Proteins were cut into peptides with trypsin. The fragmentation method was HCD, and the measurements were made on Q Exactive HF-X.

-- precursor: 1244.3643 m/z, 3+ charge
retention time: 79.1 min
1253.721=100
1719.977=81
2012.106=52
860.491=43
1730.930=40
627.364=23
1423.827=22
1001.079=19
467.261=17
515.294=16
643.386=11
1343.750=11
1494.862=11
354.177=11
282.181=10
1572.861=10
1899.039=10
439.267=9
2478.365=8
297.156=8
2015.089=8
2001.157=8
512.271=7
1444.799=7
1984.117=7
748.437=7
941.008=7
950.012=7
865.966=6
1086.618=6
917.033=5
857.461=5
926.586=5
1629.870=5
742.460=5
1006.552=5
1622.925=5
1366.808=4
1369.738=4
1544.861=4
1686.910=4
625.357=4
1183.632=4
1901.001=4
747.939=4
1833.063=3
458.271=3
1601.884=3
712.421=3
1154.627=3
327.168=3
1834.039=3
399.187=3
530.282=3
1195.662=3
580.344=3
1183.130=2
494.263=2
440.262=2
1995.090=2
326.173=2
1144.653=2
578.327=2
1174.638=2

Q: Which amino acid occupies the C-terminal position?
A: Arginine, i.e. R.

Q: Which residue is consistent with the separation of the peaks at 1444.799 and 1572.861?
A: Spacing 128.062 -> glutamine (Q), residue mass 128.059.

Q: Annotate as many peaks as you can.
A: y4 (458.27) | y5 +G (515.29) | y6 +K (643.39) | y7 +V (742.46) | y9 +AL (926.59) | y12 +PTE (1253.72) | y12^2 (627.36) | y13 +I (1366.81) | y14 +G (1423.83) | y14^2 (712.42) | y15 +A (1494.86) | y15^2 (747.94) | y16 +Q (1622.93) | y17 +P (1719.98) | y17^2 (860.49) | y18 +L (1833.06) | y18^2 (917.03) | y20 +PA (2001.16) | y20^2 (1001.08) | b5 (530.28) | b10 (1086.62) | b13 +GSI (1343.75) | b14 +T (1444.80) | b15 +Q (1572.86) | b16 +G (1629.87) | b17 +T (1730.93) | b17^2 (865.97) | b19 +PA (1899.04) | b19^2 (950.01) | b20 +L (2012.11) | b20^2 (1006.55) | b23^2 +PQA (1154.63) | b24^2 +G (1183.13) | b25 +I (2478.37) | b31^2 (1544.86) | y4-H2O (440.26) | y20-NH3 (1984.12) | b3-H2O (282.18) | b5-H2O (512.27) | b6-H2O (625.36) | b17-NH3^2 (857.46) | b19-H2O^2 (941.01) | b20-NH3 (1995.09) | b24-NH3^2 (1174.64) | a16 (1601.88) | internal-PQA (297.16) | internal-GTPA (327.17) | internal-PQAG (354.18) | internal-PTEA (399.19) | internal-PQAGI (467.26) | internal-PALPQA (578.33) | b24^2 isotope (1183.63)

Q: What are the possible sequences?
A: ISVETISSLRGSITQGTPALPQAGIPTEALVKGPVSR - confident